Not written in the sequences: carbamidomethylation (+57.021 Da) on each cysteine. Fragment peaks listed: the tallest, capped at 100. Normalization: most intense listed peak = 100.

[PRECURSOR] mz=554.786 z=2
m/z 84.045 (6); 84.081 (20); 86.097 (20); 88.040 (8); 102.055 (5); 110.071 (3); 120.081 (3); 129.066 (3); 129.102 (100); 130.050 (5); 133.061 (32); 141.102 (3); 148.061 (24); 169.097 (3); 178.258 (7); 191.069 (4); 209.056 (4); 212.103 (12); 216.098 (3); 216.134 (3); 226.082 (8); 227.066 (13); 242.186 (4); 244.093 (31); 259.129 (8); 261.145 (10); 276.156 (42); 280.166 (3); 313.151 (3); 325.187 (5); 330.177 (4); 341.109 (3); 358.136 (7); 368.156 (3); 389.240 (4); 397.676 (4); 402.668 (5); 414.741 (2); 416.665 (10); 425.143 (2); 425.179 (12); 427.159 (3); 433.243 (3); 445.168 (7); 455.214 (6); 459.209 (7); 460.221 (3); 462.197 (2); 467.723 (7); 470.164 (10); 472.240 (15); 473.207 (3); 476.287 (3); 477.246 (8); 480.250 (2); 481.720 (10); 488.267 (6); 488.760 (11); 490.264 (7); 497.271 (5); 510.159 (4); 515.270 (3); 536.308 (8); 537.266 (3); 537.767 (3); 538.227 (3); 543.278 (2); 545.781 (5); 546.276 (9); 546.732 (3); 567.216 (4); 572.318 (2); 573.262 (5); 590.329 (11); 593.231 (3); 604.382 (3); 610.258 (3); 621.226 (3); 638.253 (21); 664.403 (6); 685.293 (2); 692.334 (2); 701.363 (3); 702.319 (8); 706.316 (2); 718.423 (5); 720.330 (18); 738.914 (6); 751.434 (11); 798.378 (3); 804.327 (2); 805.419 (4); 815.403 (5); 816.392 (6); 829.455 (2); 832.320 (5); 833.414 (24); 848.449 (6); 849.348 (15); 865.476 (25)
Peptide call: DQNSKFIKE
Conf.: 0.99
PTMs: none
Elemental formula: C48H77N13O17
Theoretical neutral mass: 1107.5560 Da
Bond coverage: 8 of 8
From protein: Myosin-10 (MYH10, P35580)
Location: 992-1000
Observed mass: 1107.557 Da
Residues the ladder does not order: none
Identified fragments: 84.045 imm E-H2O | 84.081 imm K-NH3 | 86.097 imm L/I | 88.040 a1 | 102.055 imm E | 120.081 imm F | 130.050 y1-H2O | 148.061 y1 | 216.098 a2 | 216.134 int SK | 226.082 b2-H2O | 227.066 b2-NH3 | 242.186 int IK | 244.093 b2 | 259.129 y2-NH3 | 276.156 y2 | 330.177 int NSK | 341.109 b3-NH3 | 358.136 b3 | 389.240 y3 | 427.159 b4-H2O | 433.243 y7^2+ | 445.168 b4 | 476.287 int SKFI | 477.246 int NSKF | 488.267 y8-H2O^2+ | 488.760 y8-NH3^2+ | 497.271 y8^2+ | 536.308 y4 | 545.781 p-H2O^2+ | 546.276 p-NH3^2+ | 573.262 b5 | 664.403 y5 | 692.334 a6 | 702.319 b6-H2O | 720.330 b6 | 751.434 y6 | 805.419 a7 | 815.403 b7-H2O | 816.392 b7-NH3 | 833.414 b7 | 848.449 y7-NH3 | 865.476 y7

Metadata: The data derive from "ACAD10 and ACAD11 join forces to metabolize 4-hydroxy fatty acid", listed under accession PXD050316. The origin of the sample is Homo sapiens. Sample conditions: material: cell lysate affinity pull-down; extract: anti-HA pull-down. Digestion enzyme: Glu-C. Fragment spectra were generated by HCD and measured on Orbitrap Fusion Lumos.